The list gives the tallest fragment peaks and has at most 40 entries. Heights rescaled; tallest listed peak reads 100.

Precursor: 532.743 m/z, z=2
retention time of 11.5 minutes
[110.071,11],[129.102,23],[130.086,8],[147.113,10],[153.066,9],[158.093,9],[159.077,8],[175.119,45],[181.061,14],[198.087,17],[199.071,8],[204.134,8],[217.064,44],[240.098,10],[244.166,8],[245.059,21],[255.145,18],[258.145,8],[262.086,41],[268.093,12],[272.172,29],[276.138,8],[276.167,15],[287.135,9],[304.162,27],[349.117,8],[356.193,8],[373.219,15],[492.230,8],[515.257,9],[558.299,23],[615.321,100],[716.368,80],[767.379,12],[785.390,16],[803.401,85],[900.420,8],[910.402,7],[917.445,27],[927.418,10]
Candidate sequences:
- M[Oxidation]NSTGGQTPR | 99%
Modifications: oxidation on M1
Share of listed intensity explained: 68%
From protein: Protein IWS1 homolog (IWS1, Q96ST2)
Residues whose order the peaks leave open: G6-Q7
Peak labels: y6 = 615.321, y8 = 803.401, y7 = 716.368, y1 = 175.119, b2 = 262.086, y2 = 272.172, y9 = 917.445, y5 = 558.299, b2-NH3 = 245.059, y2-NH3 = 255.145, b2-CH4SO = 198.087, y8-H2O = 785.390, y3 = 373.219, y1-NH3 = 158.093, internal GQT = 287.135, b3 = 349.117, internal TG = 159.077, y9-NH3 = 900.420, y3-NH3 = 356.193

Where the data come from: Source organism: Homo sapiens. Recorded for this sample: clinical group: histologically normal; time: adult; material: B cells; extract: SDS-PAGE gel protein fractionation; method: gel fractionation, LTQ Orbitrap Elite; fraction: 05. Protease used: trypsin. These are HCD spectra.